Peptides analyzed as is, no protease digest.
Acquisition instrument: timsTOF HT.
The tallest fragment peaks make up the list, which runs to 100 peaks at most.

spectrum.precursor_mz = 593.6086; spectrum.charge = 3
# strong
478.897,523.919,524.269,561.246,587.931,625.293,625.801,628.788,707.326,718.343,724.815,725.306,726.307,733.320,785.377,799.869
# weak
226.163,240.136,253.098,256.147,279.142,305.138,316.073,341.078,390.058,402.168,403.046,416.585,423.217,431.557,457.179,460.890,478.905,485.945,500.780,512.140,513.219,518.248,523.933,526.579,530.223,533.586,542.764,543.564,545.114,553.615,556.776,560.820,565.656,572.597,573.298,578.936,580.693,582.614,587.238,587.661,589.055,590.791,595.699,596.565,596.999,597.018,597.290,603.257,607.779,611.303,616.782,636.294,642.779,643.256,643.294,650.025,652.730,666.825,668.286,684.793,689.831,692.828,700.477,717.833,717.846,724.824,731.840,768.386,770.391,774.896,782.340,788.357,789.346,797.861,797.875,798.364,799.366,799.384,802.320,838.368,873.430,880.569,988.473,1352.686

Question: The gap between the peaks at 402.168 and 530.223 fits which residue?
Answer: The gap equals 128.055 and corresponds to glutamine (Q), which has a residue mass of 128.059.

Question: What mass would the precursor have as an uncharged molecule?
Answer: Subtract 1.00728 from the m/z and multiply the result by 3: 1777.804 Da.

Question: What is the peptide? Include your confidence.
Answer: GQKPWSQHYHQGYY (99%)

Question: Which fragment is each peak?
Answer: y3+ (402.168), y4+ (530.223), b9++ (556.776), precursor-NH3+++ (587.931), b10-NH3++ (616.782), b10++ (625.293), y10++ (684.793), b12++ (717.833), y11-NH3++ (724.815), y11++ (733.320), y12-H2O++ (788.357), b13++ (799.366), b13++ 13C (799.869)

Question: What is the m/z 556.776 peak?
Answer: That peak, m/z 556.776, is b9++: the first 9 residues (GQKPWSQHY), charge 2+.

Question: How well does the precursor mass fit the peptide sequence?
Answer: The m/z calculates to 593.6060, so the error is +4.4 ppm.